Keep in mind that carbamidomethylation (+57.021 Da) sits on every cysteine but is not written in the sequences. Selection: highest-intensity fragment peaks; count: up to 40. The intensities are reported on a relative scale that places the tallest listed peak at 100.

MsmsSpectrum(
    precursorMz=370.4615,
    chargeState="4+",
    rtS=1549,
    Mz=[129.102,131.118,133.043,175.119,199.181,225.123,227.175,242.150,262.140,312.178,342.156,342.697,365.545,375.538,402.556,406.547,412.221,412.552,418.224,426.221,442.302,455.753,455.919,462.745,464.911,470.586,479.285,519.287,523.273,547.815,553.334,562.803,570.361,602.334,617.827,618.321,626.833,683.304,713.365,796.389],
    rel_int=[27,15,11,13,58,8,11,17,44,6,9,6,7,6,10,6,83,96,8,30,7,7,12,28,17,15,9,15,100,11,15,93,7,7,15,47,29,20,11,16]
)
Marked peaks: [(523.273, "y5"), (562.803, "y10^2+"), (199.181, "a2"), (618.321, "y11-NH3^2+"), (262.140, "y5^2+"), (426.221, "y4"), (626.833, "y11^2+"), (462.745, "y8^2+"), (683.304, "y6"), (242.150, "IQ internal"), (796.389, "y7"), (519.287, "y9^2+"), (617.827, "y11-H2O^2+"), (175.119, "y1"), (455.919, "y12^3+"), (227.175, "b2"), (133.043, "immonium C(cam)"), (342.156, "y6^2+"), (418.224, "y11^3+"), (442.302, "SLKL internal"), (375.538, "y10^3+"), (312.178, "y2")]
What it could be:
1. IIQSLKLCPGGHR: 0.99
Mods: only the fixed ones | Chemical formula: C64H111N21O17S | Theoretical neutral mass: 1477.8188 Da | Mass error: -1.3 ppm

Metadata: Peptide fragmentation: HCD. The sample consists of synthetic peptides.